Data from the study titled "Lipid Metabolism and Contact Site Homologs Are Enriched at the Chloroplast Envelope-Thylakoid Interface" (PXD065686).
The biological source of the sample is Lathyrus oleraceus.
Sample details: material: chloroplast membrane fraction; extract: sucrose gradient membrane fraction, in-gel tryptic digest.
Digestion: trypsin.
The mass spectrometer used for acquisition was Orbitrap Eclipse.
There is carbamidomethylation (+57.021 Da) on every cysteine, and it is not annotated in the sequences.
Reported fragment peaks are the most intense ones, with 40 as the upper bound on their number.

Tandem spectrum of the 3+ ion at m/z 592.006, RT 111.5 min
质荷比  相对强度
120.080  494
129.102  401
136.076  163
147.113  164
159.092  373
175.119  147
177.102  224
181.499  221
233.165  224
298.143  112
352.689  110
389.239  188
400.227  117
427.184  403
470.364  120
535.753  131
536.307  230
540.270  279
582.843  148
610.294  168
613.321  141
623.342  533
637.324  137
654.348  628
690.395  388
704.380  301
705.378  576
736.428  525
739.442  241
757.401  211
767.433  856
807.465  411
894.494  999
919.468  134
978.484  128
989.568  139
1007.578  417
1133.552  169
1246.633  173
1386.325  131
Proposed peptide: KVPAEEILSALSFIEK
Match confidence: very high, 99%
Modified residues: none
Molecular formula: C82H136N18O25
Intensity explained: 61%
Bond coverage: 9 of 15
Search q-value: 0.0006
Source protein: Uncharacterized protein (KIW84_070139, A0A9D4ZU21)
Location: 94-109
Species: Pisum sativum
Residues whose order the peaks leave open: K1-E6, I14-E15
Peaks accounted for:
* 120.080 = F immonium
* 129.102 = y1-H2O
* 147.113 = y1
* 298.143 = int. PAE
* 389.239 = y3
* 427.184 = int. PAEE
* 536.307 = y4
* 540.270 = int. PAEEI
* 623.342 = y5
* 637.324 = b6-NH3
* 654.348 = b6
* 736.428 = y6
* 739.442 = a7
* 767.433 = b7
* 807.465 = y7
* 894.494 = y8
* 989.568 = y9-H2O
* 1007.578 = y9